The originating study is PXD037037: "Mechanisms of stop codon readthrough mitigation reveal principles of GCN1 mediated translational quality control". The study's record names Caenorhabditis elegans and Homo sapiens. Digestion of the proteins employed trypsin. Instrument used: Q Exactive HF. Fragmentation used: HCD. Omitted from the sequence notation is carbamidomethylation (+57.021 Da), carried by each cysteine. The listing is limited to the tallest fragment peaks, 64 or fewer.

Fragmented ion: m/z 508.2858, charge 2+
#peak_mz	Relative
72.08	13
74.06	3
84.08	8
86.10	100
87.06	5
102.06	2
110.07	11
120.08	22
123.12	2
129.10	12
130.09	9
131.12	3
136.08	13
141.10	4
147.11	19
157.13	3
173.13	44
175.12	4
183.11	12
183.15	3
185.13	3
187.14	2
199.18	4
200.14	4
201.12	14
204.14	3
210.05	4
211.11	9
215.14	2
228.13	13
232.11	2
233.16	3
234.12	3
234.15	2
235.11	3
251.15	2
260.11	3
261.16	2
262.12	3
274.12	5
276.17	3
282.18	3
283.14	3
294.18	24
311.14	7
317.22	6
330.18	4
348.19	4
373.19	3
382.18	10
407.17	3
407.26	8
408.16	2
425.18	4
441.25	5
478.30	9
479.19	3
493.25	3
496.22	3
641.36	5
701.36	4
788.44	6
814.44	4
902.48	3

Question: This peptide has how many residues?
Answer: Peptide length = 8 residues.

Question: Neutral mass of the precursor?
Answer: That works out to 1014.557 Da: (m/z − 1.00728) × 2.

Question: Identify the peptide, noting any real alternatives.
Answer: LNFYALFK 0.99

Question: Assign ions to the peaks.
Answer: 86.10 (Imm-L/I), 294.18 (y2), 120.08 (Imm-F), 147.11 (y1), 228.13 (b2), 136.08 (Imm-Y), 129.10 (y1-H2O), 382.18 (int FYA), 478.30 (y4), 130.09 (y1-NH3), 211.11 (b2-NH3), 407.26 (y3), 84.08 (Imm-K-NH3), 311.14 (int FY), 788.44 (y6), 87.06 (Imm-N), 425.18 (int NFY), 200.14 (a2), 348.19 (int YAL), 233.16 (int LF-CO), 234.12 (int NF-CO), 496.22 (int NFYA), 157.13 (int AL-CO), 262.12 (int NF), 283.14 (int FY-CO), 185.13 (int AL), 235.11 (int YA), 902.48 (y7), 276.17 (y2-H2O), 261.16 (int LF)

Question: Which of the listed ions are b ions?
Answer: b2.

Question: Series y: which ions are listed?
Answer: y1, y2, y3, y4, y6 and y7.

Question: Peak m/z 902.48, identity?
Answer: Peak m/z 902.48 -> y7: the last 7 residues (NFYALFK), charge 1+.

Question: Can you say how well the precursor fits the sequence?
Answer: theoretical_mz=508.2842; error=+3.1 ppm.